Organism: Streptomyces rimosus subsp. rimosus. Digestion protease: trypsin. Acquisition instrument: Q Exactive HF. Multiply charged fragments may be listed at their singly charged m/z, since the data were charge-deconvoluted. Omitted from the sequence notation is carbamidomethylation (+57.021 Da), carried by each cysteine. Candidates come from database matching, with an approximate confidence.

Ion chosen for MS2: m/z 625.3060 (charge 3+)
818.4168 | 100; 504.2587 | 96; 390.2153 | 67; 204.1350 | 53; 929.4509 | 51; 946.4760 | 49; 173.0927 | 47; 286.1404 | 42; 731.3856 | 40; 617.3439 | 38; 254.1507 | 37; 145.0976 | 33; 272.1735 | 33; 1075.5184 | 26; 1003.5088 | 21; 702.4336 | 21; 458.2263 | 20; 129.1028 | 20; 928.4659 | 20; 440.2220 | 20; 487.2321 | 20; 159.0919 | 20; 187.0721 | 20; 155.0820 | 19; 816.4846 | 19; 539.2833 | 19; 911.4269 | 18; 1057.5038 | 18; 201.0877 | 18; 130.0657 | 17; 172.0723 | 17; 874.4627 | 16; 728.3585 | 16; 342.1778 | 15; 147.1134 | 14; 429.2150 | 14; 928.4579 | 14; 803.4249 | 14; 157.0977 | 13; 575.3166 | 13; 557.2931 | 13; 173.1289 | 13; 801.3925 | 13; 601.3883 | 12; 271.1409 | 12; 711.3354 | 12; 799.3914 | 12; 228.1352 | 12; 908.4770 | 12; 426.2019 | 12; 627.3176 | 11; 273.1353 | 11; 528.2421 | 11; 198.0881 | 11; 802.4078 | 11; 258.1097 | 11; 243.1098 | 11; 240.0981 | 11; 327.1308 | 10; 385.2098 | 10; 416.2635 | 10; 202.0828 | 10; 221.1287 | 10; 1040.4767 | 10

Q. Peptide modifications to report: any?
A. No reportable modification.

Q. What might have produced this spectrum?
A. ATVGEVGNAEQSNINWGK [99%]

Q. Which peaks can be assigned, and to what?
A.
129.1028 y1-H2O
145.0976 a2
147.1134 y1
155.0820 b2-H2O
157.0977 int(VG)
159.0919 immonium W
172.0723 int(GN)
173.0927 b2
187.0721 int(GE)
201.0877 int(AE)
202.0828 int(SN)
204.1350 y2
228.1352 int(NI)
240.0981 int(EQ-H2O)
243.1098 int(GNA)
254.1507 b3-H2O
258.1097 int(EQ)
271.1409 int(VGN)
286.1404 int(VGE)
342.1778 int(NIN)
385.2098 int(VGEV)
390.2153 y3
458.2263 b5
487.2321 y4-NH3
504.2587 y4
539.2833 b6-H2O
557.2931 b6
617.3439 y5
711.3354 b8-NH3
728.3585 b8
731.3856 y6
799.3914 b9
801.3925 y7-NH3
818.4168 y7
928.4659 y8-H2O
929.4509 y8-NH3
946.4760 y8
1057.5038 y9-H2O
1075.5184 y9

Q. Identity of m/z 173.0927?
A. Assignment for m/z 173.0927: b2, i.e. the first 2 residues (AT), charge 1+.

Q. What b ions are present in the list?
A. b2, b5, b6, b8 and b9.

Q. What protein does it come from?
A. Large ribosomal subunit protein uL2 (rplB, A0ABY3Z3Q2), residues 191 to 208.

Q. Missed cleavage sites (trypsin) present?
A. No site was missed.